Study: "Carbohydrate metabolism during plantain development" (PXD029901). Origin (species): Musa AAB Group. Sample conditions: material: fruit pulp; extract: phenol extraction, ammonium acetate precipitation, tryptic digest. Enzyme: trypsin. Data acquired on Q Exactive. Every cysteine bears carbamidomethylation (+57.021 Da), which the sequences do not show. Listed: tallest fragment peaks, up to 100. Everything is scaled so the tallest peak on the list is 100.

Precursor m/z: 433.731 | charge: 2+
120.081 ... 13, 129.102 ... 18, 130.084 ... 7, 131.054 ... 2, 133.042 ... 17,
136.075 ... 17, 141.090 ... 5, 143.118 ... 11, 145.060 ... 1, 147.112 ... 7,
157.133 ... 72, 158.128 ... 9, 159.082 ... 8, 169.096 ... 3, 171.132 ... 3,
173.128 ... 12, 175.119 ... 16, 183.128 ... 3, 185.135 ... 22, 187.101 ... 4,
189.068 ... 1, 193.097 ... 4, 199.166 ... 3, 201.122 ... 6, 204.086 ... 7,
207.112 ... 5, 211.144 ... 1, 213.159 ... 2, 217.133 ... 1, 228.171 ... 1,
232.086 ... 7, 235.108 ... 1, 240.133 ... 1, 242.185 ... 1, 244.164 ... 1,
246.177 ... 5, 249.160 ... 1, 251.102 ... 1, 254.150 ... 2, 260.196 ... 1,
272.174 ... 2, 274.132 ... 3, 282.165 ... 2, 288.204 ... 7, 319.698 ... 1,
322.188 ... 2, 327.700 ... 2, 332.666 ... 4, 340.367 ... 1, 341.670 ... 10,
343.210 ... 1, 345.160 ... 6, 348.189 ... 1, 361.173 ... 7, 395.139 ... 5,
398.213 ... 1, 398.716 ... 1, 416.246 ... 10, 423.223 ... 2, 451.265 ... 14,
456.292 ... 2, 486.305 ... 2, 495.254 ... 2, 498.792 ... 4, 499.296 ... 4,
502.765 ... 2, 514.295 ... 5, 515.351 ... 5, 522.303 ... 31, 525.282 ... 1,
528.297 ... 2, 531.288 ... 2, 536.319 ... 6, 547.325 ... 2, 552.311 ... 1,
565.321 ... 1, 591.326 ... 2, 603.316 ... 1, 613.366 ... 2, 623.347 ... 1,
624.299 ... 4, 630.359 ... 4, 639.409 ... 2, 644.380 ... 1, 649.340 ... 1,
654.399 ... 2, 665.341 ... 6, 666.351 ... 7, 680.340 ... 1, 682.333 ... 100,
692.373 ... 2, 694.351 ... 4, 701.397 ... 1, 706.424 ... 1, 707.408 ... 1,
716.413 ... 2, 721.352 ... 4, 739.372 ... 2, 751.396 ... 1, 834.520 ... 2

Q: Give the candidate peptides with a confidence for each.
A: AICAYLR
Est. probability: 0.98

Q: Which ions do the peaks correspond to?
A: imm C(cam) at 133.042; imm Y at 136.075; a2 at 157.133; y1 at 175.119; int(AY-CO) at 207.112; int(AY) at 235.108; y2 at 288.204; y5++ at 341.670; b3 at 345.160; int(AYL) at 348.189; int(CAY) at 395.139; y6++ at 398.213; y3 at 451.265; y4 at 522.303; y5 at 682.333

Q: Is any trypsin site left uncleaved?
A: No missed sites.

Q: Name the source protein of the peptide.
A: (wild Malaysian banana) hypothetical protein (GSMUA_41000.1, A0A804JVK4, Musa acuminata), residues 103 to 109 (shared; other genes: 3).

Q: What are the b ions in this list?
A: b3.